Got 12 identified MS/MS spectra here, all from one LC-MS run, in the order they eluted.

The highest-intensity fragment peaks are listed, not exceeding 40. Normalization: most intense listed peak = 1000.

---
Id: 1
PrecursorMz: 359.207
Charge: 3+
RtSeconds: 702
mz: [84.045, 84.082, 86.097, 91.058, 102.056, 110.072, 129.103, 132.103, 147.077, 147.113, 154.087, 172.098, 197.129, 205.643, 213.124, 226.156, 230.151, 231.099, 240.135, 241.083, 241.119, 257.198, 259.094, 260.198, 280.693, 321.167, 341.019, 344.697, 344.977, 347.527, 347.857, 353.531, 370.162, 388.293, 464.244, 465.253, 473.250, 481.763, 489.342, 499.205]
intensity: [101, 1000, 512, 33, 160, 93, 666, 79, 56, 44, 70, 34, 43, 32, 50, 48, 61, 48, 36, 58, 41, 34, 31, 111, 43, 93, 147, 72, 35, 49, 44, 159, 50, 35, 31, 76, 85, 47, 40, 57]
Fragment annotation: 132.103 = y(1) +L | 260.198 = y(2) +K | 388.293 = y(3) +K | 489.342 = y(4) +T | 280.693 = y(5)++ +A | 465.253 = y(8)-H2O++ | 240.135 = b(2)-H2O | 241.119 = b(2)-NH3 | 370.162 = b(3)-NH3 | 499.205 = b(4)-NH3 | 464.244 = b(8)-NH3++ | 230.151 = a(2) | 353.531 = p-NH3+++ | 84.045 = imm(E-H2O) | 84.082 = imm(K-NH3) | 86.097 = imm(L/I) | 102.056 = imm(E)
Proposed peptide: KEEEATKKL
Estimated probability: 0.99
Modified residues: none
Order not fixed by the main ion series: K1-E4

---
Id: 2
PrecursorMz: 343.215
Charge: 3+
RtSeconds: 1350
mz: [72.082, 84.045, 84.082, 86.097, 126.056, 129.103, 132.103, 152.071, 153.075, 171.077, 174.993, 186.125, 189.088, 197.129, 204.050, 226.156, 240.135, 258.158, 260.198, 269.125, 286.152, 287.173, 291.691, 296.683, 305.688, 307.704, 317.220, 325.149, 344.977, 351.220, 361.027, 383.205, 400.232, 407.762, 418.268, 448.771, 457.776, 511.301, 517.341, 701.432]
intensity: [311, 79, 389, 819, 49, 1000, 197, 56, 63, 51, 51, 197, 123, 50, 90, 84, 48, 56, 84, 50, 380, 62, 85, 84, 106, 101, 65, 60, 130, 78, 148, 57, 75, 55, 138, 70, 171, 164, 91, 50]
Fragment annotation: 132.103 = y(1) +L | 260.198 = y(2) +K | 317.220 = y(3) +G | 418.268 = y(4) +T | 517.341 = y(5) +V | 286.152 = b(2) +RE | 383.205 = b(3) +P | 511.301 = b(4) +K | 305.688 = b(5)++ +V | 448.771 = b(8)++ +TGK | 269.125 = b(2)-NH3 | 296.683 = b(5)-H2O++ | 258.158 = a(2) | 186.125 = internal GK | 226.156 = internal PK | 287.173 = internal TGK | 72.082 = imm(V) | 84.045 = imm(E-H2O) | 84.082 = imm(K-NH3) | 86.097 = imm(L/I)
Proposed peptide: REPKVTGKL
Estimated probability: 0.99
Modified residues: none
Order not fixed by the main ion series: R1-E2

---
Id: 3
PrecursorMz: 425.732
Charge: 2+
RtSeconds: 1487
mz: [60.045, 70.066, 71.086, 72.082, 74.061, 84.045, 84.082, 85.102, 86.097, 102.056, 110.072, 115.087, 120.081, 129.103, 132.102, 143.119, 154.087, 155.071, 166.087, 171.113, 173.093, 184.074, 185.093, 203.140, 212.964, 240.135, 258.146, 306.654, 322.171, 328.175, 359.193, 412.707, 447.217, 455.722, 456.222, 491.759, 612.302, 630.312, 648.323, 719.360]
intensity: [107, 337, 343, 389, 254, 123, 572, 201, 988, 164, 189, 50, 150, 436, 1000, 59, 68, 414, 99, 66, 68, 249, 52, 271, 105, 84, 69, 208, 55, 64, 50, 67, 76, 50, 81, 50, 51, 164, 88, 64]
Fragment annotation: 132.102 = y(1) +L | 203.140 = y(2) +A | 258.146 = b(2) +KE | 359.193 = b(3) +T | 648.323 = b(6) +STT | 719.360 = b(7) +A | 240.135 = b(2)-H2O | 630.312 = b(6)-H2O | 60.045 = imm(S) | 74.061 = imm(T) | 84.045 = imm(E-H2O) | 84.082 = imm(K-NH3) | 86.097 = imm(L/I) | 102.056 = imm(E)
Proposed peptide: KETSTTAL
Estimated probability: 0.99
Modified residues: none
Order not fixed by the main ion series: K1-E2, S4-T6

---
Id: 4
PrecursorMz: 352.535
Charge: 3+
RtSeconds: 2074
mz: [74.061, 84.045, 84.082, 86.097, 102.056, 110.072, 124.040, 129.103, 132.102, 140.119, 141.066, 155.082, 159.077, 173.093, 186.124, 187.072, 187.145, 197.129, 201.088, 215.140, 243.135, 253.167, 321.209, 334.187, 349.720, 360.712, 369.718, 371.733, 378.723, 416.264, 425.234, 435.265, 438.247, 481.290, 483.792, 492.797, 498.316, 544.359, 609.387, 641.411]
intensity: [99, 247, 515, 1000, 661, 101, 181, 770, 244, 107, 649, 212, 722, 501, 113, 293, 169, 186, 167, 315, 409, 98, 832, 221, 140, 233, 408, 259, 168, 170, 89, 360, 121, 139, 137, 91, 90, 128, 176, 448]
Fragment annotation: 132.102 = y(1) +L | 378.723 = y(7)++ | 435.265 = y(8)++ +L | 187.072 = b(2) +GE | 243.135 = y(2)-H2O | 369.718 = y(7)-H2O++ | 438.247 = b(4)-H2O | 159.077 = a(2) | 84.045 = imm(E-H2O) | 84.082 = imm(K-NH3) | 86.097 = imm(L/I) | 102.056 = imm(E)
Proposed peptide: GELRGPGKEL
Estimated probability: 0.90
Modified residues: none
Order not fixed by the main ion series: G1-E2, R4-E9

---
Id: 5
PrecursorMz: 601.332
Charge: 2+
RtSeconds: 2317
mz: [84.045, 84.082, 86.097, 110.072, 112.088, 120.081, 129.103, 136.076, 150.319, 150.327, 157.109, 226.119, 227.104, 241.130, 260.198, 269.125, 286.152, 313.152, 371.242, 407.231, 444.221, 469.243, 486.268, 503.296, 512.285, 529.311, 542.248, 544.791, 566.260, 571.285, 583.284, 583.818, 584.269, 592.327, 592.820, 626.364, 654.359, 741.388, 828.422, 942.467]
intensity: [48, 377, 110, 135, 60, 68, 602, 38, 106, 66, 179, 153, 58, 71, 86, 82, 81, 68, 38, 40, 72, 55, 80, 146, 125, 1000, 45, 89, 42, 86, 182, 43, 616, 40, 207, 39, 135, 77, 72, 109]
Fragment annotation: 260.198 = y(2) +KL | 286.152 = b(2) +RE | 444.221 = b(4) +AS | 654.359 = b(6) +PL | 741.388 = b(7) +S | 828.422 = b(8) +S | 942.467 = b(9) +N | 269.125 = b(2)-NH3 | 626.364 = a(6) | 592.327 = p-H2O++ | 592.820 = p-NH3++ | 84.045 = imm(E-H2O) | 84.082 = imm(K-NH3) | 86.097 = imm(L/I) | 112.088 = imm(R-NH3)
Proposed peptide: REASPLSSNKL
Estimated probability: 0.99
Modified residues: none
Order not fixed by the main ion series: R1-E2, A3-S4, P5-L6, K10-L11

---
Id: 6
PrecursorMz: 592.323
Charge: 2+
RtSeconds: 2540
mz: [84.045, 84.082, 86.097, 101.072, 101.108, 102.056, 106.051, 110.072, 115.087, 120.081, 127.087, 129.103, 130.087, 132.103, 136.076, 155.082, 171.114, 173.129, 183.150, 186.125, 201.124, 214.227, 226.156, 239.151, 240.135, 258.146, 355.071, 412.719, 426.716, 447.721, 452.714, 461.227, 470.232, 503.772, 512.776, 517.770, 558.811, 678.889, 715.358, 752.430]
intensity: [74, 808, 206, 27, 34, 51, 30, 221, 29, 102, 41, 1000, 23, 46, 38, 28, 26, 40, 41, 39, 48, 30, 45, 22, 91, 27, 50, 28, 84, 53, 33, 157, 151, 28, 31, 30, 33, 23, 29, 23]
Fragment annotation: 132.103 = y(1) +L | 258.146 = b(2) +KE | 715.358 = b(6) | 426.716 = b(7)++ +H | 470.232 = b(8)++ +S | 240.135 = b(2)-H2O | 461.227 = b(8)-H2O++ | 517.770 = b(9)-H2O++ | 101.108 = a(1) | 84.045 = imm(E-H2O) | 84.082 = imm(K-NH3) | 86.097 = imm(L/I) | 101.072 = imm(Q) | 102.056 = imm(E) | 110.072 = imm(H)
Proposed peptide: KELESQHSIL
Estimated probability: 0.99
Modified residues: none
Order not fixed by the main ion series: K1-E2, L3-Q6

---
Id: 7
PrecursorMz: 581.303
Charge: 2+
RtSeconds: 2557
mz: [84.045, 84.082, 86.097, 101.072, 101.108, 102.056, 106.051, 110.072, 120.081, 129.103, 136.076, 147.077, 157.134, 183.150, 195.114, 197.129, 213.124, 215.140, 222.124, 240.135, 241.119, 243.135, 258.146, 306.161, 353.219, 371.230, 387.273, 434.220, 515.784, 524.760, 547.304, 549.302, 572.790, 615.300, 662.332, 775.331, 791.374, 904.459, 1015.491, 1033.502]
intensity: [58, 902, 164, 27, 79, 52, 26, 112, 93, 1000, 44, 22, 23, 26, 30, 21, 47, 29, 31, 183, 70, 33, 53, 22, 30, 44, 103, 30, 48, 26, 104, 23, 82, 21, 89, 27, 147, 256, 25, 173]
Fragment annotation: 306.161 = y(2) +RM | 434.220 = y(3) +Q | 547.304 = y(4) +L | 662.332 = y(5) +D | 791.374 = y(6) +E | 904.459 = y(7) +I | 1033.502 = y(8) +E | 258.146 = b(2) +KE | 371.230 = b(3) +I | 615.300 = b(5) +ED | 1015.491 = y(8)-H2O | 240.135 = b(2)-H2O | 241.119 = b(2)-NH3 | 353.219 = b(3)-H2O | 101.108 = a(1) | 572.790 = p-NH3++ | 84.045 = imm(E-H2O) | 84.082 = imm(K-NH3) | 86.097 = imm(L/I) | 101.072 = imm(Q) | 102.056 = imm(E)
Proposed peptide: KEIEDLQRM
Estimated probability: 0.99
Modified residues: none
Order not fixed by the main ion series: R8-M9

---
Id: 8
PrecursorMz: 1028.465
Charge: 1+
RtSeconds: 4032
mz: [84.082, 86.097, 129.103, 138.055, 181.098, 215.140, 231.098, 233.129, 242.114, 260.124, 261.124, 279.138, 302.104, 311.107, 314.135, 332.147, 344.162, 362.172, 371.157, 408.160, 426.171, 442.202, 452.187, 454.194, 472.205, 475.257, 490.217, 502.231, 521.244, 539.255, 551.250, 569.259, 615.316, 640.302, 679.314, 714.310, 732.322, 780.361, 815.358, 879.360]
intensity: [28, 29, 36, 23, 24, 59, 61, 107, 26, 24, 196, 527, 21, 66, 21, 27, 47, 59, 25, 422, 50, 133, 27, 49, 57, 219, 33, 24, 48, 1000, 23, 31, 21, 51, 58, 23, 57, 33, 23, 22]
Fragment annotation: 279.138 = y(2) +M[Oxidation]L | 442.202 = y(3) +Y | 539.255 = y(4) +P | 640.302 = y(5) +T | 231.098 = b(2) +TE | 332.147 = b(3) +T | 490.217 = b(5) +GT | 215.140 = y(2)-CH4SO | 475.257 = y(4)-CH4SO | 521.244 = y(4)-H2O | 679.314 = y(6)-H2O | 780.361 = y(7)-H2O | 371.157 = b(4)-H2O | 472.205 = b(5)-H2O | 569.259 = b(6)-H2O | 732.322 = b(7)-H2O | 879.360 = b(8)-H2O | 233.129 = internal PY-CO | 242.114 = internal TGT-H2O | 260.124 = internal TGT | 261.124 = internal PY | 311.107 = internal YM[Oxidation] | 344.162 = internal TPY-H2O | 362.172 = internal TPY | 408.160 = internal PYM[Oxidation] | 86.097 = imm(L/I)
Proposed peptide: TETGTPYM[Oxidation]L
Estimated probability: 0.99
Modified residues: oxidation on M8
Order not fixed by the main ion series: T1-E2, M8-L9

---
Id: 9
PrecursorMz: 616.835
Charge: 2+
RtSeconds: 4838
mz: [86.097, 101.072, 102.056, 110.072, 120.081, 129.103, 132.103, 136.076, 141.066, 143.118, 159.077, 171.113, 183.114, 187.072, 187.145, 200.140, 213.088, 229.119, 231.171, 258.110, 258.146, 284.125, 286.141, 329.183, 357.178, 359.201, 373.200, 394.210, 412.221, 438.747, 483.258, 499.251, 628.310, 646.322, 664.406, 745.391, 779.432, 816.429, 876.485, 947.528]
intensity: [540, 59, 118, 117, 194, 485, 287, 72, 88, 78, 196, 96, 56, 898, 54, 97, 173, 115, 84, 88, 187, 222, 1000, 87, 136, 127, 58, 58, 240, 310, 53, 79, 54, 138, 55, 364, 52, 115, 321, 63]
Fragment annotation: 132.103 = y(1) +L | 231.171 = y(2) +V | 664.406 = y(6) | 779.432 = y(7) +D | 876.485 = y(8) +P | 438.747 = y(8)++ | 947.528 = y(9) +A | 187.072 = b(2) +GE | 286.141 = b(3) +V | 357.178 = b(4) +A | 159.077 = a(2) | 258.146 = a(3) | 329.183 = a(4) | 143.118 = internal VA-CO | 171.113 = internal VA | 200.140 = internal AK | 213.088 = internal PD | 229.119 = internal EV | 284.125 = internal APD | 412.221 = internal PDAK | 499.251 = internal PDAKS | 646.322 = internal PDAKSF | 86.097 = imm(L/I) | 102.056 = imm(E) | 120.081 = imm(F)
Proposed peptide: GEVAPDAKSFVL
Estimated probability: 0.99
Modified residues: none
Order not fixed by the main ion series: G1-E2, A7-F10

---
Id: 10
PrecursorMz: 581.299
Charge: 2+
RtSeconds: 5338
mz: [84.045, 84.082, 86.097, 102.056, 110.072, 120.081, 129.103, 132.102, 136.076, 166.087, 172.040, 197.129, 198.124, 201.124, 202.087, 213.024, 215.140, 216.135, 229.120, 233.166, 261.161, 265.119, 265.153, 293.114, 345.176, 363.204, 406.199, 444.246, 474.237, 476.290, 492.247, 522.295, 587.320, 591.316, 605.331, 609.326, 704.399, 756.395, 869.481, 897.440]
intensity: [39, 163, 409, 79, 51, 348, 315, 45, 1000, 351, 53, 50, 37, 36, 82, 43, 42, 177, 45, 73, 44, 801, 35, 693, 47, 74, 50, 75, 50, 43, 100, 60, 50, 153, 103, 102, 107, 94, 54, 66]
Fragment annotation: 166.087 = y(1) +F | 265.153 = y(2) +V | 522.295 = y(4) +KE | 609.326 = y(5) +S | 756.395 = y(6) +F | 869.481 = y(7) +I | 293.114 = b(2) +YE | 406.199 = b(3) +I | 897.440 = b(7) | 591.316 = y(5)-H2O | 265.119 = a(2) | 198.124 = internal SK-H2O | 201.124 = internal EV-CO | 216.135 = internal SK | 229.120 = internal EV | 233.166 = internal IF-CO | 261.161 = internal IF | 345.176 = internal SKE | 363.204 = internal FSK | 444.246 = internal SKEV | 476.290 = internal IFSK | 492.247 = internal FSKE | 84.045 = imm(E-H2O) | 84.082 = imm(K-NH3) | 86.097 = imm(L/I) | 102.056 = imm(E) | 120.081 = imm(F) | 136.076 = imm(Y)
Proposed peptide: YEIFSKEVF
Estimated probability: 0.99
Modified residues: none
Order not fixed by the main ion series: Y1-E2, K6-E7

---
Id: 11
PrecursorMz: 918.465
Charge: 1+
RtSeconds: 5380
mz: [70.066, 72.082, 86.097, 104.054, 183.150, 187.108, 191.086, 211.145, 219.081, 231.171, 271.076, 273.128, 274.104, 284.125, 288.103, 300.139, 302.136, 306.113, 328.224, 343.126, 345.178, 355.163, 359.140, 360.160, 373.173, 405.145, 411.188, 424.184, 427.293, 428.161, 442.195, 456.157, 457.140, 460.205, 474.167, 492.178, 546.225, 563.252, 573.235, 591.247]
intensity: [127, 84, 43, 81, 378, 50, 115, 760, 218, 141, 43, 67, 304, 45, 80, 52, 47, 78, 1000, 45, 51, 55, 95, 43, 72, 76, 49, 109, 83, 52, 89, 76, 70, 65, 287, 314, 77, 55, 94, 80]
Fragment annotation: 231.171 = y(2) +LV | 328.224 = y(3) +P | 427.293 = y(4) +V | 219.081 = b(2) +SM | 306.113 = b(3) +S | 492.178 = b(5) +AD | 591.247 = b(6) +V | 359.140 = b(4)-H2O | 474.167 = b(5)-H2O | 573.235 = b(6)-H2O | 191.086 = a(2) | 563.252 = a(6) | 183.150 = internal PL-CO | 211.145 = internal PL | 274.104 = internal SAD | 373.173 = internal SADV | 405.145 = internal MSAD | 70.066 = imm(P) | 72.082 = imm(V) | 86.097 = imm(L/I) | 104.054 = imm(M)
Proposed peptide: SMSADVPLV
Estimated probability: 0.99
Modified residues: none
Order not fixed by the main ion series: S1-M2, A4-D5, L8-V9

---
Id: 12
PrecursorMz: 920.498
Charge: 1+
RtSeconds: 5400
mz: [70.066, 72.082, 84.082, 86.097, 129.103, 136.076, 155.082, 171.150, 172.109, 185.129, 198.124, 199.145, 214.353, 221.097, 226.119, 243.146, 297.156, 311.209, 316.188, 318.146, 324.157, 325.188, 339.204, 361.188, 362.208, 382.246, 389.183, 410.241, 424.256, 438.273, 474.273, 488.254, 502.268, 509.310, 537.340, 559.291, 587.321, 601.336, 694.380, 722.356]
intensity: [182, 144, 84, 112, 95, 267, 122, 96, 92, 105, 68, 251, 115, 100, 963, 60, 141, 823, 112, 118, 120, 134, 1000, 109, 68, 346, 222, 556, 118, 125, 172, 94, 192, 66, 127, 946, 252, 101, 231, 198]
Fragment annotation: 221.097 = y(2) +AM | 559.291 = y(6) | 722.356 = y(7) +Y | 199.145 = b(2) +VV | 362.208 = b(3) +Y | 587.321 = b(6) +PGA | 171.150 = a(2) | 226.119 = internal PGA | 318.146 = internal YPG | 339.204 = internal PGAI | 389.183 = internal YPGA | 410.241 = internal PGAIA | 70.066 = imm(P) | 72.082 = imm(V) | 86.097 = imm(L/I) | 136.076 = imm(Y)
Proposed peptide: VVYPGAIAM
Estimated probability: 0.99
Modified residues: none
Order not fixed by the main ion series: P4-A6, A8-M9

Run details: The sample was taken from Homo sapiens. Experimental condition: strain: HAP1; material: cultured cells; extract: HLA class I immunopeptides (W6/32 immunoprecipitation). Measurement was carried out with no protease digestion. Peptides were fragmented with HCD and the spectra were recorded on Q Exactive HF.